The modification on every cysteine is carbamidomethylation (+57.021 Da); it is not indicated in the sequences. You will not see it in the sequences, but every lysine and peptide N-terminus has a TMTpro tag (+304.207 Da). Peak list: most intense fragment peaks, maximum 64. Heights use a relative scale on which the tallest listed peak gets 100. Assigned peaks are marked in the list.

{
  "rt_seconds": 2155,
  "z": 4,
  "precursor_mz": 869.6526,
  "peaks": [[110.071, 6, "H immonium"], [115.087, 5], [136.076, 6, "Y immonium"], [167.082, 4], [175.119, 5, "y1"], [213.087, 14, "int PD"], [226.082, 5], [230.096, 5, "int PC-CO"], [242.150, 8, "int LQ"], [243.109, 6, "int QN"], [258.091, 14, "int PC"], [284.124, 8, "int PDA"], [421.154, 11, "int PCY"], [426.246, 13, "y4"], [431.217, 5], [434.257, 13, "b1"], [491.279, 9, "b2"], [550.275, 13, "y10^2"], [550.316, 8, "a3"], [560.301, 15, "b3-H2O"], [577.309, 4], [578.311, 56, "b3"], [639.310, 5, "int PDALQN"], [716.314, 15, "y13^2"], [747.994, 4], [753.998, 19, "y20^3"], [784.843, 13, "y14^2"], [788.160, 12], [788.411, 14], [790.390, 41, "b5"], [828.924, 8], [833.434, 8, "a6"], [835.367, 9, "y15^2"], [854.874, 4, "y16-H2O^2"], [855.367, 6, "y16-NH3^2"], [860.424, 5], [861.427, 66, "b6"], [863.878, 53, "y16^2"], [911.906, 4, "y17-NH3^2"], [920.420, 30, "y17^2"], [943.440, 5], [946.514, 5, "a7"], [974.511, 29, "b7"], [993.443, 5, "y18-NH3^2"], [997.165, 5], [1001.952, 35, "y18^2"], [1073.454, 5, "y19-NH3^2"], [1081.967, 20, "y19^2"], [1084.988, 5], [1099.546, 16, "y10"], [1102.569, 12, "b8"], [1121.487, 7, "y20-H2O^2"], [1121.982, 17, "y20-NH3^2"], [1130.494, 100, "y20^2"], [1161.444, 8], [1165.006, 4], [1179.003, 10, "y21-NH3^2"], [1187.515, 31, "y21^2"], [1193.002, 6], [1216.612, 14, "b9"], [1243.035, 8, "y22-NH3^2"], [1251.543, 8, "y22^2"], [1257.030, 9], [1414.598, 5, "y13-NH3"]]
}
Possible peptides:
1. EGSPDALQNPCYIGTHGCDTNAACRPGPR - 99%
Mods: only the fixed ones
Formula: C136[13C]7H224N44[15N]2O49S3
Calculated mass: 3474.5788 Da
Cleavages seen: 18 of 28
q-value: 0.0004
From protein: Nidogen-1 (NID1, P14543)
Order not fixed by the main ion series: P4-D5, G17-D19, T20-R25, P26-P28

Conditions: The sample material stems from Homo sapiens. The sample: material: aortic valve leaflet; extract: guanidine HCl extract, glycopeptide enriched (HILIC-Z); multiplexed groups: control valve, noncalcified and calcified regions of diseased valve, pooled reference. The enzyme used for digestion was trypsin. Spectra from Orbitrap Ascend, fragmentation method HCD.